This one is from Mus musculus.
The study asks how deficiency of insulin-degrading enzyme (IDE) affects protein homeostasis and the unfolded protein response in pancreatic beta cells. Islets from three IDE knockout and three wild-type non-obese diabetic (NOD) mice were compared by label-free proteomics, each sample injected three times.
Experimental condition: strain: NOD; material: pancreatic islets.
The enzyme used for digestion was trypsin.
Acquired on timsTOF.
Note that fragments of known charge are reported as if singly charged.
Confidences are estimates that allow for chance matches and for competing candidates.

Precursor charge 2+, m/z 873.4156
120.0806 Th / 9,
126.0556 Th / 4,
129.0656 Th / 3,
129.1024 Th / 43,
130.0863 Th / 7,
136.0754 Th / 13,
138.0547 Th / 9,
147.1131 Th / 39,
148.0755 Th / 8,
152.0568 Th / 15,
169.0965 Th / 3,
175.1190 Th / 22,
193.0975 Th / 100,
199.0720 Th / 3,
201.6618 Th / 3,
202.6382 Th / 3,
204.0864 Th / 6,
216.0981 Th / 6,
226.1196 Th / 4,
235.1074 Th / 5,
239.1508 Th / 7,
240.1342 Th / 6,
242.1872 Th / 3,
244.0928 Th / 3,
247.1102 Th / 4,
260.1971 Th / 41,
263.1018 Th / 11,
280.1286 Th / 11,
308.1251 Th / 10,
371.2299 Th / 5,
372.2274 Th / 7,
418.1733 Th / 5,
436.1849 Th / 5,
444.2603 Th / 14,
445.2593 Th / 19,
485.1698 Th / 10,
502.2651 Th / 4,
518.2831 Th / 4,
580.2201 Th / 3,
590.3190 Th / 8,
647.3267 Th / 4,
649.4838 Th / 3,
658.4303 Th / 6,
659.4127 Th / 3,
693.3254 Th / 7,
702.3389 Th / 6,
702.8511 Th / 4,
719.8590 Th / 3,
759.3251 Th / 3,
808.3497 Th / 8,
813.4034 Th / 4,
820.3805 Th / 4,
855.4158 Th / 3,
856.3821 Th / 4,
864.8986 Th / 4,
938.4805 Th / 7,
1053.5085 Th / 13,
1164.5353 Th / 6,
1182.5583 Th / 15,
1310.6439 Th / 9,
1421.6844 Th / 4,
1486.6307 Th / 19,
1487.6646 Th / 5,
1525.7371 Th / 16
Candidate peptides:
#1 [Carbamidomethyl]-YSQKEDKYEEEIK (probable)
Mods: carbamidomethylation on the N-terminus
Calculated monoisotopic mass: 1744.8156 Da
Error: +0.6 ppm
Explained intensity: 63%
Cleavages seen: 10 of 12
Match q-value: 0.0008
Stretches of unproven order: K7-Y8
Ions assigned:
120.0806 Th / 9 [unassigned],
126.0556 Th / 4 [unassigned],
129.0656 Th / 3 [unassigned],
129.1024 Th / 43 [y1-H2O],
130.0863 Th / 7 [y1-NH3],
136.0754 Th / 13 [immonium Y],
138.0547 Th / 9 [unassigned],
147.1131 Th / 39 [y1],
148.0755 Th / 8 [unassigned],
152.0568 Th / 15 [unassigned],
169.0965 Th / 3 [unassigned],
175.1190 Th / 22 [unassigned],
193.0975 Th / 100 [a1],
199.0720 Th / 3 [unassigned],
201.6618 Th / 3 [unassigned],
202.6382 Th / 3 [unassigned],
204.0864 Th / 6 [unassigned],
216.0981 Th / 6 [internal SQ],
226.1196 Th / 4 [unassigned],
235.1074 Th / 5 [unassigned],
239.1508 Th / 7 [unassigned],
240.1342 Th / 6 [unassigned],
242.1872 Th / 3 [y2-H2O],
244.0928 Th / 3 [unassigned],
247.1102 Th / 4 [unassigned],
260.1971 Th / 41 [y2],
263.1018 Th / 11 [unassigned],
280.1286 Th / 11 [a2],
308.1251 Th / 10 [b2],
371.2299 Th / 5 [y3-H2O],
372.2274 Th / 7 [unassigned],
418.1733 Th / 5 [b3-H2O],
436.1849 Th / 5 [b3],
444.2603 Th / 14 [unassigned],
445.2593 Th / 19 [unassigned],
485.1698 Th / 10 [unassigned],
502.2651 Th / 4 [unassigned],
518.2831 Th / 4 [y4],
580.2201 Th / 3 [unassigned],
590.3190 Th / 8 [unassigned],
647.3267 Th / 4 [y5],
649.4838 Th / 3 [unassigned],
658.4303 Th / 6 [unassigned],
659.4127 Th / 3 [unassigned],
693.3254 Th / 7 [b5],
702.3389 Th / 6 [unassigned],
702.8511 Th / 4 [unassigned],
719.8590 Th / 3 [y11^2],
759.3251 Th / 3 [unassigned],
808.3497 Th / 8 [b6],
813.4034 Th / 4 [unassigned],
820.3805 Th / 4 [unassigned],
855.4158 Th / 3 [unassigned],
856.3821 Th / 4 [unassigned],
864.8986 Th / 4 [precursor-NH3^2],
938.4805 Th / 7 [y7],
1053.5085 Th / 13 [y8],
1164.5353 Th / 6 [y9-H2O],
1182.5583 Th / 15 [y9],
1310.6439 Th / 9 [y10],
1421.6844 Th / 4 [y11-NH3],
1486.6307 Th / 19 [b11],
1487.6646 Th / 5 [unassigned],
1525.7371 Th / 16 [y12]